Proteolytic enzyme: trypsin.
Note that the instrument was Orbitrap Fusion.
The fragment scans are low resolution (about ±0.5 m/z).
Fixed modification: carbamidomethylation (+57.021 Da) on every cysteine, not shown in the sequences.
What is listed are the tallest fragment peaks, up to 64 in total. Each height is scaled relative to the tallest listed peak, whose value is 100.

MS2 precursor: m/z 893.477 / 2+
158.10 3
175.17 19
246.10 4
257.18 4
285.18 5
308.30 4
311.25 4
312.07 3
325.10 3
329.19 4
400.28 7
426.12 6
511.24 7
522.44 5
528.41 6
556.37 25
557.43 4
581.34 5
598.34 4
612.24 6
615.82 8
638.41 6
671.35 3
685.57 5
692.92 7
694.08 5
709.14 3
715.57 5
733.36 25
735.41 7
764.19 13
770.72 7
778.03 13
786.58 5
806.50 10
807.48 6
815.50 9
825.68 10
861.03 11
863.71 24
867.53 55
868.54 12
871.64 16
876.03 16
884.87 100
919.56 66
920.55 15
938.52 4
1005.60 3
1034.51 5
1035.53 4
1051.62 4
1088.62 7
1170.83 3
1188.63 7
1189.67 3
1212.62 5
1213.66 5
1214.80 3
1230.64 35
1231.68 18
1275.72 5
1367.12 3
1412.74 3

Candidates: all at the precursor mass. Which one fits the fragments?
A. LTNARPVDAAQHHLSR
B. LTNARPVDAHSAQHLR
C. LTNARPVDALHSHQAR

Best fit: C

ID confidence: confident, 99%
Marked peaks: 158.10 [y1-NH3]; 175.17 [y1]; 246.10 [y2]; 311.25 [b3-H2O]; 329.19 [b3]; 400.28 [b4]; 511.24 [y4]; 528.41 [a5]; 556.37 [b5]; 557.43 [b5+i]; 581.34 [y5-NH3]; 598.34 [y5]; 615.82 [y11(2+)]; 786.58 [y14(2+)]; 806.50 [b15(2+)]; 867.53 [b8]; 868.54 [b8+i]; 884.87 [parent-H2O(2+)]; 919.56 [y8]; 938.52 [b9]; 1051.62 [b10]; 1170.83 [b11-H2O]; 1188.63 [b11]; 1189.67 [b11+i]; 1212.62 [y11-H2O]; 1213.66 [y11-NH3]; 1214.80 [y11-NH3+i]; 1230.64 [y11]; 1231.68 [y11+i]; 1275.72 [b12]; 1412.74 [b13]